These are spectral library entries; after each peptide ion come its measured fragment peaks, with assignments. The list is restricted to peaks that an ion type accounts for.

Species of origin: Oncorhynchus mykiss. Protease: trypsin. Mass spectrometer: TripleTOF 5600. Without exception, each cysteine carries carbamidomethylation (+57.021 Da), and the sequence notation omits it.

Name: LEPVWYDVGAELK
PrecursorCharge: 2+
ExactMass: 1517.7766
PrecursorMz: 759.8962
m_z: [215.140,260.199,371.219,517.291,616.363,731.390,894.447,1080.522]
abundance: [0.491,0.613,0.497,0.966,0.491,0.368,1.000,0.491]
ion: ["a2","y2","y3-H2O","y5","y6","y7","y8","y9"]
Certainty: 0.99

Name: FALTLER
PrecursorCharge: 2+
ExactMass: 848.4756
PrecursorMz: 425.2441
m_z: [215.139,219.112,243.132,287.133,304.163,332.199,400.218,415.236,417.245,433.243,501.259,518.294,613.365,631.377,684.404,702.416]
abundance: [0.033,0.270,0.013,0.027,0.033,0.051,0.023,0.013,0.136,0.020,0.016,0.592,0.053,1.000,0.020,0.384]
ion: ["int. LT","b2","int. LE","y2-NH3","y2","b3","y3-NH3","b4-H2O","y3","b4","y4-NH3","y4","y5-H2O","y5","y6-H2O","y6"]
Certainty: 0.99